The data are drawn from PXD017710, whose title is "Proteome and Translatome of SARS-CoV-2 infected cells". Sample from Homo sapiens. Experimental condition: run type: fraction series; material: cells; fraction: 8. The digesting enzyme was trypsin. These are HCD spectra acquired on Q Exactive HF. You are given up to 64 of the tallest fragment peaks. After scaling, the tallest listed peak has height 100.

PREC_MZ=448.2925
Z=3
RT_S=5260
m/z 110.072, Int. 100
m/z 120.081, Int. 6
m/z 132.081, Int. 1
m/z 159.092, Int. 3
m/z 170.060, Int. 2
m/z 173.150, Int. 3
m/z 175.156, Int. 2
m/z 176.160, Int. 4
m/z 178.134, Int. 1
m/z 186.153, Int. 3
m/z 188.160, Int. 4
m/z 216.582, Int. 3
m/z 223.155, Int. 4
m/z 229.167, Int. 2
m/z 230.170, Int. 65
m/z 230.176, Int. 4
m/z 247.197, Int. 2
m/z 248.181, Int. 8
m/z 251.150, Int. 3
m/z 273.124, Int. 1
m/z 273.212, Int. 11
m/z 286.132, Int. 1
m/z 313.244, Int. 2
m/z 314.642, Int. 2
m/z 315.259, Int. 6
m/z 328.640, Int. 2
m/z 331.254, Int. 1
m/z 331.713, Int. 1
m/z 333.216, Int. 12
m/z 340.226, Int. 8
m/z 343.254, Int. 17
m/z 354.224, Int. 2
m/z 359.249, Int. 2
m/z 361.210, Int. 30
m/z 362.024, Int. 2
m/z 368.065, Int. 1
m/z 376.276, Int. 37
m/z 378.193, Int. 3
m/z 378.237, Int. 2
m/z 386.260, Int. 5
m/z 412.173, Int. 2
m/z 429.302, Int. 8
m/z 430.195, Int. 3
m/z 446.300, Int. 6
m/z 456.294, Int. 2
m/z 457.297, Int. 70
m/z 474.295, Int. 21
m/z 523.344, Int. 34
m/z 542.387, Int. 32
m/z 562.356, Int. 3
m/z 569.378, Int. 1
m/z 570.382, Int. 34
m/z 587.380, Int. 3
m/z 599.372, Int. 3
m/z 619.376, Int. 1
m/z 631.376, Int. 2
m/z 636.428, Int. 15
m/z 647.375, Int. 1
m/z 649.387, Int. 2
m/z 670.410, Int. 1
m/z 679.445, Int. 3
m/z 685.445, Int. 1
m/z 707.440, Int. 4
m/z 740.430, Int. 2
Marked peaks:
376.276 y1
523.344 y2
636.428 y3
343.254 b1
457.297 b2
570.382 b3
707.440 b4
354.224 b4 2+
359.249 y1-NH3
315.259 a1
429.302 a2
542.387 a3
679.445 a4
223.155 int. LH-CO
251.150 int. LH
110.072 Imm-H
120.081 Imm-F
230.170 cleaved tag
Possible identities: {"(tmt)-LNLHLFK(tmt)": "99%"}
PTMs: a TMT 6/10/11-plex tag on the N-terminus and a TMT 6/10/11-plex tag on K7; Precursor error: +1.4 ppm; Matched intensity: 71%; Protein match: Testis-expressed protein 2 (TEX2, Q8IWB9); Protein positions: 242-248; Species: Homo sapiens